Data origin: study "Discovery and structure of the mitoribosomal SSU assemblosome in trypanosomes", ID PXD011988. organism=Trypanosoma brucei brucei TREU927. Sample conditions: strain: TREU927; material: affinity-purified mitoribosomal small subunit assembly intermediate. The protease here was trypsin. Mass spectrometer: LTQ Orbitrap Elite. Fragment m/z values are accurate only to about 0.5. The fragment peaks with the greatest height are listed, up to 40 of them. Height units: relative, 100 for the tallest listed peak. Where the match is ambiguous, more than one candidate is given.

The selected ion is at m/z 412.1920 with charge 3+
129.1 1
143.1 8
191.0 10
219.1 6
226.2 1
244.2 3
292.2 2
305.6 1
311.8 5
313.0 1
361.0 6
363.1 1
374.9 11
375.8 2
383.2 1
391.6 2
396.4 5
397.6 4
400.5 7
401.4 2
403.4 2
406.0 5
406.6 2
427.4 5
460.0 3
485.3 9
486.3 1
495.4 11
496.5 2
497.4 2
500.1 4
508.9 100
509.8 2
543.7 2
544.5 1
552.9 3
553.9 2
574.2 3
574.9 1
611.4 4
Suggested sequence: SMYNELNAHR [0.99]
Error: -1.5 ppm
Matched intensity: 50%
Bonds covered: 2 of 9
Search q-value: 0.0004
From protein: Uncharacterized protein (Tb10.70.3790, Q38BN8)
Residues: 443-452
Neutral mass: 1233.554 Da
Matched peaks: 508.9: y_8++; 191.0: a_2; 219.1: b_2; 427.4: y_7++